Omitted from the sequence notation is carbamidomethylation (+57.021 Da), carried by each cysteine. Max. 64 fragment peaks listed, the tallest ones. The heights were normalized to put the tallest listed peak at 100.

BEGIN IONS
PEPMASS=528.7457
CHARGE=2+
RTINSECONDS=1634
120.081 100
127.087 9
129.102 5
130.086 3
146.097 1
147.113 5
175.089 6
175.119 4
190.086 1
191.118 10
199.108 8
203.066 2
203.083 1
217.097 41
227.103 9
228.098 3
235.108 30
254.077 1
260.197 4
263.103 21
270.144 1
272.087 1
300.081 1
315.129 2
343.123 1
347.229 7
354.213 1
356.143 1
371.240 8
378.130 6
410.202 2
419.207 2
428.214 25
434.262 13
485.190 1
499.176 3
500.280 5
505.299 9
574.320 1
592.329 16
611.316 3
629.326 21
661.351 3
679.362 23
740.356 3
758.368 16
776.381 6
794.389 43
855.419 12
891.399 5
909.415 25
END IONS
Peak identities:
147.113  y1 +K
260.197  y2 +L
347.229  y3 +S
434.262  y4 +S
505.299  y5 +A
592.329  y6 +S
679.362  y7 +S
794.389  y8 +D
909.415  y9 +D
263.103  b2 +FD
378.130  b3 +D
129.102  y1-H2O
130.086  y1-NH3
574.320  y6-H2O
661.351  y7-H2O
776.381  y8-H2O
891.399  y9-H2O
235.108  a2
203.066  internal DS
120.081  imm F
Assignment: FDDSSASSLK, almost certain, 99%
Mods: none
Elemental formula: C44H69N11O19
Theoretical neutral mass: 1055.4771 Da
Error: -0.3 ppm
Organism: Homo sapiens
Neutral mass: 1055.477 Da
Order not fixed by the main ion series: none

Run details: organism=Homo sapiens. Fragmentation mode: HCD.